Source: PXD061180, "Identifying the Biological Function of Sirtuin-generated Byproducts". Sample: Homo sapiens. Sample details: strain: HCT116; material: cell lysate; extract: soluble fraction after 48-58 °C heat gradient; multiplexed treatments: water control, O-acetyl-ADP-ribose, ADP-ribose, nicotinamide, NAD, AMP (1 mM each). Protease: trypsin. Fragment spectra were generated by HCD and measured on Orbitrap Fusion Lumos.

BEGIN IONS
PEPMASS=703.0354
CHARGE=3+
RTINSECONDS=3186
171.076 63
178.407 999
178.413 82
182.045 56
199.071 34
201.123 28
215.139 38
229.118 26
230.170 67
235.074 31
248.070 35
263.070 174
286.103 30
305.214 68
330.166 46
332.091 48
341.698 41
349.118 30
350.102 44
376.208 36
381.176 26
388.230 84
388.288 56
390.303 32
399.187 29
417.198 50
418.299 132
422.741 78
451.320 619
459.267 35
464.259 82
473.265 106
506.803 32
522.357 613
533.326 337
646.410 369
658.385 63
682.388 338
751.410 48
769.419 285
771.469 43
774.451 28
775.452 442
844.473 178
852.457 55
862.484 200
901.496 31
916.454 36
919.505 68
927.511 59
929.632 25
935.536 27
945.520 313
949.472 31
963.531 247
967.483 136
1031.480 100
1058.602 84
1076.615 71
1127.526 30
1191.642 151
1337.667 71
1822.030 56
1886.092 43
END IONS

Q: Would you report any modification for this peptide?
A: Yes. The peptide carries the following: a TMTpro tag on the N-terminus, oxidation on M9, carbamidomethylation on C11 and a TMTpro tag on K13.

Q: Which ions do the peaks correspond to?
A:
451.320  y1 +K(tmtpro)
522.357  y2 +A
682.388  y3 +C(cam)
341.698  y3²⁺
769.419  y4 +S
916.454  y5 +M(ox)
1031.480  y6 +D
418.299  b1 +(tmtpro)-I
533.326  b2 +D
646.410  b3 +L
775.452  b4 +E
862.484  b5 +S
963.531  b6 +T
1076.615  b7 +I
1191.642  b8 +D
751.410  y4-H2O
376.208  y4-H2O²⁺
852.457  y5-CH4SO
967.483  y6-CH4SO
844.473  b5-H2O
945.520  b6-H2O
1058.602  b7-H2O
390.303  a1
935.536  a6
201.123  internal DL-CO
215.139  internal TI
229.118  internal DL
235.074  internal M(ox)S
248.070  internal SC(cam)
263.070  internal DM(ox)
330.166  internal LES
332.091  internal DM(ox)S-H2O
350.102  internal DM(ox)S
417.198  internal STID
305.214  intact tag

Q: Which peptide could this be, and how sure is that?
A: (tmtpro)-IDLESTIDM(ox)SC(cam)AK(tmtpro)
Confidence: 0.99